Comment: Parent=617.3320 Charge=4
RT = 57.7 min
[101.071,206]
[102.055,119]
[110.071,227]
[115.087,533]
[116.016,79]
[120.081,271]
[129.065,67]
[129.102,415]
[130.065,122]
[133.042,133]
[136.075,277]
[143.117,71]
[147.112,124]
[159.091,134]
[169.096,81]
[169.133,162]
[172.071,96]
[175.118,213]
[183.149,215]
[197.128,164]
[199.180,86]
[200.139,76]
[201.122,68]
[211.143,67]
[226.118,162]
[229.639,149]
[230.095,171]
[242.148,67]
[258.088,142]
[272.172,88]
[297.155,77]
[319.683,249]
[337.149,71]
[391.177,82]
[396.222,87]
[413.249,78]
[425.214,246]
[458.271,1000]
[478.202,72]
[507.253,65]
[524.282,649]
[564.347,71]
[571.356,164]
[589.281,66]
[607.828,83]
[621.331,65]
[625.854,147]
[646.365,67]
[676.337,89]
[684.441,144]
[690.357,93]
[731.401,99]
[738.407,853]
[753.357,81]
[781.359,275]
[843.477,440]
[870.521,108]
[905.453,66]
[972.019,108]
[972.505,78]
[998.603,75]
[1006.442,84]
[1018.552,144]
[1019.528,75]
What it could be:
#1 VPAGAQPC[Carbamidomethyl]PLPQHN[Deamidated]KWLIPVSR | 95%
Modifications: carbamidomethylation on C8 and deamidation on N14
Formula: C112H176N32O29S
Error: -0.5 ppm
Bond coverage: 13 of 21
Protein's organism: Homo sapiens
Neutral mass: 2465.299 Da
Order not fixed by the main ion series: V1-P2, A3-A5, P9-L10, P11-Q12, H13-N14, P19-S21
Annotation:
mz,ion
101.071,immonium Q
110.071,immonium H
129.065,int. AG
133.042,immonium C(cam)
159.091,immonium W
169.096,int. PA
169.133,a2
175.118,y1
183.149,int. PL-28
197.128,b2
211.143,int. PL
226.118,int. QP
229.639,y4^2+
230.095,int. PC[Carbamidomethyl]-28
258.088,int. PC[Carbamidomethyl]
297.155,int. AQP
396.222,b5
425.214,int. PAGAQ
458.271,y4
478.202,int. PQHN[Deamidated]
507.253,b6-17
524.282,b6
571.356,y5
621.331,b7
625.854,y10^2+
684.441,y6
738.407,y12^2+
781.359,b8
843.477,y14^2+
870.521,y7
972.019,y16^2+
998.603,y8

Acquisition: The biological source of the sample is Homo sapiens. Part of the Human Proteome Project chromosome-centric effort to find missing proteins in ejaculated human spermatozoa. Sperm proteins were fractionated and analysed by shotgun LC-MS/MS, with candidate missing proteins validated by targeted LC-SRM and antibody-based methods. Recorded for this sample: material: ejaculated spermatozoa. Peptides were generated by digestion with trypsin. How were the ions fragmented? By HCD.